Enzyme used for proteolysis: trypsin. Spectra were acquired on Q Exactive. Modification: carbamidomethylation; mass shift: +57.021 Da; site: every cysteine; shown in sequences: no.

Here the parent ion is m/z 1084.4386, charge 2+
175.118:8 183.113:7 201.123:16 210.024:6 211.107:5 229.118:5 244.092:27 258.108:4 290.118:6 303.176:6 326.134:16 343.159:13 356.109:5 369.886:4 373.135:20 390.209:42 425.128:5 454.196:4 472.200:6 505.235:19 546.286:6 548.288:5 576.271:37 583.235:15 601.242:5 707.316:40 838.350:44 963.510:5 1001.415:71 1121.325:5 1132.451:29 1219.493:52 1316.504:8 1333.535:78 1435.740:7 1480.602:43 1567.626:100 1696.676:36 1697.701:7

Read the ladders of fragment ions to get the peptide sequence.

Precursor at m/z 1084.4386 and 2+, hence neutral mass 2166.863 Da.

y fragments, read from the C-terminus, starting with one water and one proton (19.018):
y1 175.118: +156.100 = R
y(n) 303.176: +128.058 = a gap consistent with Q, or A + G
y(n) 390.209: +87.033 = S
y(n) 505.235: +115.026 = D
y(n) 576.271: +71.036 = A
y(n) 707.316: +131.045 = M
y(n) 838.350: +131.034 = M
y(n) 1001.415: +163.065 = Y
y(n) 1132.451: +131.036 = M
y(n) 1219.493: +87.042 = S
y(n) 1333.535: +114.042 = N
y(n) 1480.602: +147.067 = F
y(n) 1567.626: +87.024 = S
y(n) 1696.676: +129.050 = E
Gap from the last y ion to MH+: 471.19 = unidentified residues

b-ion ladder, read starting at the N-terminus, from a single proton (1.007):
b2 229.118: +228.111 = a gap consistent with D + L/I, or E + V, or M + P
b4 472.200: +243.082 = a gap consistent with D + Q, or E + N, or G + W
b5 601.242: +129.042 = E

What the steps support is <228.111><243.082>ESFNSMYMMADS<128.058>R; they leave the rest open.

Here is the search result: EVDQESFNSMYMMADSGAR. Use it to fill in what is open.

228.111 = EV (calculated 228.111)
243.082 = DQ (calculated 243.086)
128.058 = GA (calculated 128.059)
Total: 2166.866 Da calculated, 2166.863 Da from the precursor.

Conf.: high, 99%
Assigned peaks: {"y14+": 1567.626, "y12+": 1333.535, "y9+": 1001.415, "y11+": 1219.493, "y8+": 838.350, "y13+": 1480.602, "y4+": 390.209, "y7+": 707.316, "y6+": 576.271, "y15+": 1696.676, "y10+": 1132.451, "internal DQ": 244.092, "internal DQE": 373.135, "y5+": 505.235, "a2+": 201.123, "b3-H2O+": 326.134, "b5-H2O+": 583.235, "internal VDQ": 343.159, "y1+": 175.118, "y12-NH3+": 1316.504, "b4+": 472.200, "y3+": 303.176, "b5+": 601.242, "b2-H2O+": 211.107, "b2+": 229.118, "b4-H2O+": 454.196, "internal QE": 258.108}